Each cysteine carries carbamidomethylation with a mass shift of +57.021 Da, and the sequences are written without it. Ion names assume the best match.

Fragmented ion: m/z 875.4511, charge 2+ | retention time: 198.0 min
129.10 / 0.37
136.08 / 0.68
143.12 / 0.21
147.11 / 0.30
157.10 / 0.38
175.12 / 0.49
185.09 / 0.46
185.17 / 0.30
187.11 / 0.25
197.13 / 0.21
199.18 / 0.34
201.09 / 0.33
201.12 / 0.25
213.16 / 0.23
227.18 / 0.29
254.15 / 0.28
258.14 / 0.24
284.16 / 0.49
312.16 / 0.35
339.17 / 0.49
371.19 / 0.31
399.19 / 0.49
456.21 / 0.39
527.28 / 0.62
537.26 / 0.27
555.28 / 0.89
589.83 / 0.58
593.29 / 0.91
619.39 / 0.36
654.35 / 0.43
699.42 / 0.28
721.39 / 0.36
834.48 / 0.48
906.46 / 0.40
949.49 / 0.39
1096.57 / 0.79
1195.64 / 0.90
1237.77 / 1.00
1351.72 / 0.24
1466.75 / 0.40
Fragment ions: 157.10 a2, 185.09 b2, 197.13 PV internal, 284.16 b3, 312.16 PVD internal, 371.19 a4, 399.19 b4, 456.21 b5, 537.26 b6-H2O, 555.28 b6, 593.29 y6, 654.35 b7, 721.39 y7, 834.48 y8, 949.49 y9, 1096.57 y10, 1195.64 y11, 1351.72 y13, 1466.75 y14
Interpretation: SPVDGVVFDLKPTATGF (prob. 0.90)
Mods: none
Precursor mass error: -6.2 ppm
Intensity explained: 53%
Cleavages seen: 10 of 16
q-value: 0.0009
Observed mass: 1748.888 Da

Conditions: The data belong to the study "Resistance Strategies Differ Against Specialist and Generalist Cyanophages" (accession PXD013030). Digestion protease: trypsin. Fragmentation by HCD; spectra measured on Q Exactive.